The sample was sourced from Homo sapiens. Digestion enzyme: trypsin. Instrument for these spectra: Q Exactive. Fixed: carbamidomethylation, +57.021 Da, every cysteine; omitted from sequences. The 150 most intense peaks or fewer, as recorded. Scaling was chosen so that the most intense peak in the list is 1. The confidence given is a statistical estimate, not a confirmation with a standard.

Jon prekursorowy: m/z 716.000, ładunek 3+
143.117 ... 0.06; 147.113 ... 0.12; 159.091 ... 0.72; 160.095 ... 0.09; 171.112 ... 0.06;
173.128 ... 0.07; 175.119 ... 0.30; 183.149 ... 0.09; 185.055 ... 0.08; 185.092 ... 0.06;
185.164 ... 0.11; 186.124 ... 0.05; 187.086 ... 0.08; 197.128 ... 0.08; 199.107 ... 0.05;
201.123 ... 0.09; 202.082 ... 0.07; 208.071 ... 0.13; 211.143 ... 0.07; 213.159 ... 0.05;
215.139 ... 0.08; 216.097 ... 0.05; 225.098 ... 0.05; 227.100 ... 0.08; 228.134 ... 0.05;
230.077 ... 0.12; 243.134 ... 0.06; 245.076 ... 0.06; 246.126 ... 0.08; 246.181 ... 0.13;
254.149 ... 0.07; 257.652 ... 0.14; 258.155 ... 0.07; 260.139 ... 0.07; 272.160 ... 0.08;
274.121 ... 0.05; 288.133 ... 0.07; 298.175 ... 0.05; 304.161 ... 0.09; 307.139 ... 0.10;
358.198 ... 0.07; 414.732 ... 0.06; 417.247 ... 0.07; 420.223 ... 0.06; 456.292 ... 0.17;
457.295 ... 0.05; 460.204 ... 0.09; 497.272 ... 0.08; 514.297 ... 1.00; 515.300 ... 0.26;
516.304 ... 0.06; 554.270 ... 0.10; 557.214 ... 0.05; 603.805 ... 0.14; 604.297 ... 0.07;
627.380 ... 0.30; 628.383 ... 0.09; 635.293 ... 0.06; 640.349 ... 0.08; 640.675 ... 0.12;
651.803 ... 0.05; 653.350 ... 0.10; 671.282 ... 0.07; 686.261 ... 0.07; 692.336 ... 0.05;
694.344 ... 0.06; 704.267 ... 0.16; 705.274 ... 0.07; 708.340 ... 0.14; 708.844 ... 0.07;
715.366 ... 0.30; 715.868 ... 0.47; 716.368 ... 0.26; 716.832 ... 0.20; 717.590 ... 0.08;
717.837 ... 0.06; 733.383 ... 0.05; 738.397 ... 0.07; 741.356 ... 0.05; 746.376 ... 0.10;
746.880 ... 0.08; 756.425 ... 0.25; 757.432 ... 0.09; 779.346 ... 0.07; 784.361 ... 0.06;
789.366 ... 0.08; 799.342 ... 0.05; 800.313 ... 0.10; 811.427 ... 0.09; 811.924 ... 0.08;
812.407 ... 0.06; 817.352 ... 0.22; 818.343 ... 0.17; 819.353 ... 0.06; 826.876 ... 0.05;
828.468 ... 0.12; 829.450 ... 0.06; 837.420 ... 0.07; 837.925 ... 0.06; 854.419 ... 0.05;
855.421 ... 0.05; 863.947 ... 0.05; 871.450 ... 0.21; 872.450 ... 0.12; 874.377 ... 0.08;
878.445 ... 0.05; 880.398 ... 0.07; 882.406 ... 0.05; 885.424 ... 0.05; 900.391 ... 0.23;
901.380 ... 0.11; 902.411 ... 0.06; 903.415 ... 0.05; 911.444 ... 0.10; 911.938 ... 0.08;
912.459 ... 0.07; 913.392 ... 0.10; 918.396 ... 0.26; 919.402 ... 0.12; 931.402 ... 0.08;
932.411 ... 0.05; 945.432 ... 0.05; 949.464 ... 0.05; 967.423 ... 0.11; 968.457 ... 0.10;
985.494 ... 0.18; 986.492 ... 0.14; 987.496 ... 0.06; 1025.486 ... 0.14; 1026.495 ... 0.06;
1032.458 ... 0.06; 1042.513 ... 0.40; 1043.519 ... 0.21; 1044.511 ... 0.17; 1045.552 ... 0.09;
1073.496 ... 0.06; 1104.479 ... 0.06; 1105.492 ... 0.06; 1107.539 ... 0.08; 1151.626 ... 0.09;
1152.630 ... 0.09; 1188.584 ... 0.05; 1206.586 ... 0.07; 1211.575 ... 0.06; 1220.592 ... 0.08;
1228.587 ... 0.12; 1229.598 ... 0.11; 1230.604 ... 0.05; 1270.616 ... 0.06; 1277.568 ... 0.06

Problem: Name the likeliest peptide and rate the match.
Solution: KTDDDEITWGNDELPIER (high, 99%)

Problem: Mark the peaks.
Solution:
159.09,imm W
160.10,imm W iso1
175.12,y1
183.15,int LP-CO
197.13,int IT-H2O
202.08,int ND-CO
211.14,int LP
215.14,int IT
230.08,int ND
243.13,int EI
245.08,int DE
257.65,y4^2
258.16,y4^2 iso1
260.14,int TW-CO
288.13,int TW
304.16,y2
417.25,y3
460.20,b4
497.27,y4-NH3
514.30,y4
515.30,y4 iso1
516.30,y4 iso2
557.21,b5-H2O
627.38,y5
628.38,y5 iso1
686.26,b6-H2O
704.27,b6
705.27,b6 iso1
756.43,y6
757.43,y6 iso1
799.34,b7-H2O
817.35,b7
854.42,y7-NH3
855.42,y7-NH3 iso1
871.45,y7
872.45,y7 iso1
900.39,b8-H2O
901.38,b8-NH3
918.40,b8
919.40,b8 iso1
968.46,y8-NH3
985.49,y8
986.49,y8 iso1
987.50,y8 iso2
1025.49,y9-NH3
1026.50,y9-NH3 iso1
1042.51,y9
1043.52,y9 iso1
1073.50,precursor^2
1104.48,b9
1105.49,b9 iso1
1211.58,y10-NH3
1228.59,y10
1229.60,y10 iso1
1230.60,y10 iso2

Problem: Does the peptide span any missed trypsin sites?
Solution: Missed after K1; count 1.